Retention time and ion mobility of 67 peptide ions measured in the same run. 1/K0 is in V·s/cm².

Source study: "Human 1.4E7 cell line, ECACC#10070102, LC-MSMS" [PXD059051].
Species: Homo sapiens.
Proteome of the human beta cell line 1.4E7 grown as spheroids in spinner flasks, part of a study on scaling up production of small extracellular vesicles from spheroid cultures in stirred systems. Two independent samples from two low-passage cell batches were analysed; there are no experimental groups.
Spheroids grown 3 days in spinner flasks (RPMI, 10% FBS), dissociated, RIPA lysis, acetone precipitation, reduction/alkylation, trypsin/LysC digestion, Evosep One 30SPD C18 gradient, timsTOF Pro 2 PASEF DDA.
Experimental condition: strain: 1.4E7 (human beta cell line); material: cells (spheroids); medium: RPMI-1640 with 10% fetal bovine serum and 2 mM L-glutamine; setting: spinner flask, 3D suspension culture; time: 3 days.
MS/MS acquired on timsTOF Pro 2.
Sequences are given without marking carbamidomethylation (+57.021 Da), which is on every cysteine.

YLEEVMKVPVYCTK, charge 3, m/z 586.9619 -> 1/K0 0.830, RT 29.7 min
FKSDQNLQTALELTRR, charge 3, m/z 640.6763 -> 1/K0 0.884, RT 26.8 min
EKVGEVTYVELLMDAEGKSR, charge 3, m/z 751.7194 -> 1/K0 0.991, RT 37.0 min
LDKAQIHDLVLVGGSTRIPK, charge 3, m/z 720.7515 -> 1/K0 1.011, RT 28.8 min
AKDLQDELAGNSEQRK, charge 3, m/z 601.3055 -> 1/K0 0.862, RT 12.6 min
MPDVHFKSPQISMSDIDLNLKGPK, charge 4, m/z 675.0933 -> 1/K0 0.940, RT 33.4 min
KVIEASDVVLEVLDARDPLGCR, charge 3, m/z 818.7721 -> 1/K0 1.034, RT 41.4 min
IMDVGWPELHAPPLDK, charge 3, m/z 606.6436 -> 1/K0 0.811, RT 35.5 min
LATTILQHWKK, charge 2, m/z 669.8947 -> 1/K0 1.001, RT 21.8 min
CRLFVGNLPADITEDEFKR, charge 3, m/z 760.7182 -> 1/K0 0.970, RT 33.6 min
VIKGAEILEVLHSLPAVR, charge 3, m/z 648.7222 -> 1/K0 0.912, RT 41.1 min
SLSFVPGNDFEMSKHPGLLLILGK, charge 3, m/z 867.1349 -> 1/K0 1.045, RT 40.9 min
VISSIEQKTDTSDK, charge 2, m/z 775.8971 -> 1/K0 1.044, RT 9.4 min
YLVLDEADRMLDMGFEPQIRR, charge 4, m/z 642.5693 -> 1/K0 0.871, RT 40.1 min
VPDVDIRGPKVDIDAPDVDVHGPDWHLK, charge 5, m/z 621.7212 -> 1/K0 0.879, RT 31.7 min
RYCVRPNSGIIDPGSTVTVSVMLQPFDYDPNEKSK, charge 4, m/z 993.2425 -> 1/K0 1.080, RT 36.3 min
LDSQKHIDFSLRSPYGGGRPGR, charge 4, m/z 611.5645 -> 1/K0 0.902, RT 19.7 min
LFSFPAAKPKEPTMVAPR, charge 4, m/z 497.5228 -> 1/K0 0.887, RT 27.3 min
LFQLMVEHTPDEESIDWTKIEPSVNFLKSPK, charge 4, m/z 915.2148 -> 1/K0 1.114, RT 40.4 min
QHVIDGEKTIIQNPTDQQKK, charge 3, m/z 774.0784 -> 1/K0 0.967, RT 13.0 min
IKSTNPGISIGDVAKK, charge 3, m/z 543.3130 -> 1/K0 0.869, RT 16.4 min
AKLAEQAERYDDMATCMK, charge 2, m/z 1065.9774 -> 1/K0 1.180, RT 19.6 min
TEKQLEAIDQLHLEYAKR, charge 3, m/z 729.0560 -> 1/K0 0.952, RT 26.2 min
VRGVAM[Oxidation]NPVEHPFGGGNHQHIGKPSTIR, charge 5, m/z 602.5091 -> 1/K0 0.926, RT 15.1 min
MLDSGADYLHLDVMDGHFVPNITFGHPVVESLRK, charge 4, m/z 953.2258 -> 1/K0 1.115, RT 39.0 min
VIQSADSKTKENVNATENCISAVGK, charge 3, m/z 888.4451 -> 1/K0 1.026, RT 15.9 min
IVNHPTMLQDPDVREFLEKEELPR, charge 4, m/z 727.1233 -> 1/K0 0.949, RT 34.3 min
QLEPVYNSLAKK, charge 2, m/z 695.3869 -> 1/K0 0.981, RT 18.4 min
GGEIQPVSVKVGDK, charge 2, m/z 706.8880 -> 1/K0 0.967, RT 15.8 min
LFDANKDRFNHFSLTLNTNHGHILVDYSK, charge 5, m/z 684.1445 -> 1/K0 0.933, RT 31.1 min
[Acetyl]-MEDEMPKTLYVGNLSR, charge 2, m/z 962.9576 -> 1/K0 1.182, RT 34.8 min
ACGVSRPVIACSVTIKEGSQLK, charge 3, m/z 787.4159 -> 1/K0 1.050, RT 21.2 min
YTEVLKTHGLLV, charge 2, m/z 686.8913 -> 1/K0 1.012, RT 28.8 min
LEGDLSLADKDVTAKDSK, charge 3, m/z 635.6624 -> 1/K0 0.896, RT 17.6 min
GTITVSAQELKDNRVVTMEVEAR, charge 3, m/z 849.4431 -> 1/K0 1.078, RT 28.9 min
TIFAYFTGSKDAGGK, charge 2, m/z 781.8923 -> 1/K0 1.068, RT 31.0 min
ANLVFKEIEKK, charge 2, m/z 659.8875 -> 1/K0 0.978, RT 18.1 min
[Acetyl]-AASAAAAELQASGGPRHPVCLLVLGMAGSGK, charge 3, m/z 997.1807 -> 1/K0 1.142, RT 39.7 min
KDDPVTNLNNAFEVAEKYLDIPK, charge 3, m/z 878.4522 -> 1/K0 1.067, RT 42.3 min
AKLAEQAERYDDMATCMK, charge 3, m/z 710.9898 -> 1/K0 0.880, RT 19.6 min
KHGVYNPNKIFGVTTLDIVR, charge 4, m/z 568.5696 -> 1/K0 0.830, RT 31.1 min
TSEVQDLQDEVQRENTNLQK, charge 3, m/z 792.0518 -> 1/K0 0.900, RT 26.4 min
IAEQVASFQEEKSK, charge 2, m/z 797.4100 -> 1/K0 1.076, RT 14.6 min
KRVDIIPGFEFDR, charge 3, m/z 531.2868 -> 1/K0 0.784, RT 31.3 min
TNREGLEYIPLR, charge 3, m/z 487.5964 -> 1/K0 0.810, RT 25.7 min
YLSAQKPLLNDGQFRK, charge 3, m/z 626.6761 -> 1/K0 0.865, RT 19.0 min
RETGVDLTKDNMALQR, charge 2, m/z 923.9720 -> 1/K0 1.112, RT 17.5 min
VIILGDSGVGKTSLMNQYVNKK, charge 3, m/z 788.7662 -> 1/K0 1.050, RT 29.3 min
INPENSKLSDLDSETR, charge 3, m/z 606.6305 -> 1/K0 0.821, RT 17.7 min
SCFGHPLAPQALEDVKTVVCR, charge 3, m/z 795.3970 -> 1/K0 1.017, RT 32.5 min
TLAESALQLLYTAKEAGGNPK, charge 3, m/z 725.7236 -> 1/K0 0.975, RT 41.5 min
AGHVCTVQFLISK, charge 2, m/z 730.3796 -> 1/K0 1.000, RT 27.0 min
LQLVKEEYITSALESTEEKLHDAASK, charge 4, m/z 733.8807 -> 1/K0 0.946, RT 38.3 min
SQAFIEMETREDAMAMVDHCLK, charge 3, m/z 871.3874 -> 1/K0 1.071, RT 34.9 min
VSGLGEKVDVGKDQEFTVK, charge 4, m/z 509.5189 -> 1/K0 0.826, RT 20.7 min
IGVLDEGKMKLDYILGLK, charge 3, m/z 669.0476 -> 1/K0 0.893, RT 40.4 min
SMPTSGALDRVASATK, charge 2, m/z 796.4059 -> 1/K0 1.073, RT 20.2 min
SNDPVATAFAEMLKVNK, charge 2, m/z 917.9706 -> 1/K0 1.185, RT 41.5 min
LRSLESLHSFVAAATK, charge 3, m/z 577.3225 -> 1/K0 0.852, RT 30.2 min
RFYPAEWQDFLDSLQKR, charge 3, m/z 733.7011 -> 1/K0 0.954, RT 40.9 min
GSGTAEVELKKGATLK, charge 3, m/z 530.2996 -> 1/K0 0.806, RT 12.0 min
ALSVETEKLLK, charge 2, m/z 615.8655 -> 1/K0 0.973, RT 22.4 min
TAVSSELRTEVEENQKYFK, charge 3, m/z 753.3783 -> 1/K0 0.990, RT 28.4 min
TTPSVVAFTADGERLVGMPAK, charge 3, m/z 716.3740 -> 1/K0 1.011, RT 35.1 min
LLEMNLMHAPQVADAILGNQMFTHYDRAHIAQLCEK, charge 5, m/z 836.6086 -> 1/K0 1.019, RT 40.9 min
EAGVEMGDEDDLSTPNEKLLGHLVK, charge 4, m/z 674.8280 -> 1/K0 0.905, RT 31.6 min
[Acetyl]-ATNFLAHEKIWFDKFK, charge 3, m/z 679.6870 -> 1/K0 0.898, RT 38.3 min